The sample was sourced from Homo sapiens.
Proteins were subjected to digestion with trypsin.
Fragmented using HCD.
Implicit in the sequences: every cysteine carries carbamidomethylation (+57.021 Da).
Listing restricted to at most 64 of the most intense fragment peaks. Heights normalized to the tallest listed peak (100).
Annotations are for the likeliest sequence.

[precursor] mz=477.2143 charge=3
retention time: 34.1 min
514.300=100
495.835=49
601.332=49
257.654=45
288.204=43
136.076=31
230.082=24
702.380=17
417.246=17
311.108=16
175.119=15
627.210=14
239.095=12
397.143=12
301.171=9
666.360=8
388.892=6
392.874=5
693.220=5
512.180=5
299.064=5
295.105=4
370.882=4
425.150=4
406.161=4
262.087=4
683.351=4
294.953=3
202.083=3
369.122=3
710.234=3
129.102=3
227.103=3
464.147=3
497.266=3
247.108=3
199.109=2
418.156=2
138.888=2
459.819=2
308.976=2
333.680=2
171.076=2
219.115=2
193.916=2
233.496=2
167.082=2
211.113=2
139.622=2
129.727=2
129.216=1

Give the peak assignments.
- y1 +R, 175.119
- y2 +L, 288.204
- y3 +E, 417.246
- y4 +P, 514.300
- y4++, 257.654
- y5 +S, 601.332
- y5++, 301.171
- y6 +T, 702.380
- b2 +YM(ox), 311.108
- b3 +N, 425.150
- b4 +S, 512.180
- b5 +D, 627.210
- b2-CH4SO, 247.108
- internal PE-CO, 199.109
- internal NS, 202.083
- internal PE, 227.103
- internal M(ox)N, 262.087
- internal NSDT, 418.156
- internal M(ox)NSD, 464.147
- immonium Y, 136.076

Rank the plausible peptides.
YM(ox)NSDTTSPELR
Estimated confidence: 99%

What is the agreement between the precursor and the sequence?
That is an error of +1.4 ppm, since the calculated m/z is 477.2136.

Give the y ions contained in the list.
y1, y2, y3, y4, y5 and y6.